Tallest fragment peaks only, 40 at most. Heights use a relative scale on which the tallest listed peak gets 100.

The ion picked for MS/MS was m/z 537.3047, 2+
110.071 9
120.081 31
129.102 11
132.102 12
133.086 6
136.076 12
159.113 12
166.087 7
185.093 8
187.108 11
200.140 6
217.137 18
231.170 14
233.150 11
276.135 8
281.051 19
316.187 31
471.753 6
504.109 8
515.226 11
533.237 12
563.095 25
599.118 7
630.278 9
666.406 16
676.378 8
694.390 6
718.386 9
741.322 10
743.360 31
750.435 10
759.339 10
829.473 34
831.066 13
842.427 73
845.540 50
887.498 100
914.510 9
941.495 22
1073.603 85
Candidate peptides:
- SVHEKIFTL | confident, 99%
Modified residues: none | Mass error: +2.9 ppm | Share of listed intensity explained: 38% | Organism: Homo sapiens | Observed mass: 1072.595 Da | Order not fixed by the main ion series: S1-V2, E4-I6
Fragment matches: 110.071 -> immonium H | 120.081 -> immonium F | 132.102 -> y(1) | 159.113 -> a(2) | 187.108 -> b(2) | 233.150 -> y(2) | 471.753 -> b(8)(2+) | 676.378 -> b(6)-H2O | 694.390 -> b(6) | 750.435 -> y(6) | 887.498 -> y(7) | 1073.603 -> parent

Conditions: Organism of origin: Homo sapiens. No digest: the peptides were measured without adding a protease. The instrument in this experiment was Orbitrap Ascend.